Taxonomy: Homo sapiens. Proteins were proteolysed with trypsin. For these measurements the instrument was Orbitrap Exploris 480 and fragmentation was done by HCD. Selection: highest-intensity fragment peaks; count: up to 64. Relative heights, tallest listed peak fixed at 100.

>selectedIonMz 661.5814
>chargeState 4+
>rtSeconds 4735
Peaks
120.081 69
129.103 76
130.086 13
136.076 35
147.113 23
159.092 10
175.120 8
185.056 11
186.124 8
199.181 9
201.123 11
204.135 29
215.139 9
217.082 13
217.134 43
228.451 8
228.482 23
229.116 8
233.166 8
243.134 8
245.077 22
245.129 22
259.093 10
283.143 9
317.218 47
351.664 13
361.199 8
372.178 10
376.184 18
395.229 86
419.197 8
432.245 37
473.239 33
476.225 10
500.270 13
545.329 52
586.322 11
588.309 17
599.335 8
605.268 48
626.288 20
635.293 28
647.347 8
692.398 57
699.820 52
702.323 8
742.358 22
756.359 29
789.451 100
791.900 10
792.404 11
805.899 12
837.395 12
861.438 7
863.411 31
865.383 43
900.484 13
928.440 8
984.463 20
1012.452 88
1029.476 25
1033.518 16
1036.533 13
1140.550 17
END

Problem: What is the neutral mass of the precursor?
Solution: 2642.296 Da, found by subtracting 1.00728 from the m/z and multiplying the difference by 4.

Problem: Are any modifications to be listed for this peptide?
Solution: No, none to report.

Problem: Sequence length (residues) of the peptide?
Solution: Its length is 22 residues.

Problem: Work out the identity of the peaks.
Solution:
ion	m/z
y1 +K	147.113
y2 +G	204.135
y3 +L	317.218
y4 +D	432.245
y5 +L	545.329
y6 +F	692.398
y7 +P	789.451
y7(2+)	395.229
y9 +DE	1033.518
b3 +GFR	361.199
b4 +D	476.225
b5 +E	605.268
b6 +P	702.323
b6(2+)	351.664
b7 +Y	865.383
b8 +F	1012.452
b9 +K	1140.550
b10(2+) +E	635.293
b11(2+) +E	699.820
b12(2+) +L	756.359
b13(2+) +V	805.899
b14(2+) +D	863.411
y1-H2O	129.103
y1-NH3	130.086
y2-H2O	186.124
y8-H2O	900.484
b10-H2O(2+)	626.288
a7	837.395
a8	984.463
int(LD-CO)	201.123
int(EL-CO)	215.139
int(DE-CO)	217.082
int(PF-CO)	217.134
int(LD)	229.116
int(EL)	243.134
int(DE)	245.077
int(PF)	245.129
int(EE)	259.093
int(EEL)	372.178
int(FLD)	376.184
int(PFLD)	473.239
int(KEEL)	500.270
int(PFLDL)	586.322
F immonium	120.081
Y immonium	136.076

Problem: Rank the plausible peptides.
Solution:
  GFRDEPYFKEELVDEPFLDLGK (99%)

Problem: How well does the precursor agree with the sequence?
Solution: Theory gives m/z 661.5799; the error is then +2.3 ppm.

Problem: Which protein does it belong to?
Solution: InaD-like protein (PATJ, Q8NI35), residues 814 to 835.

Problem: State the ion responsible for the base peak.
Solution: m/z 789.451 is due to y7, that is, the last 7 residues (PFLDLGK), charge 1+.

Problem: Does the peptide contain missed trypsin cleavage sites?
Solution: Missed cleavage count: 2; located after R3 and K9.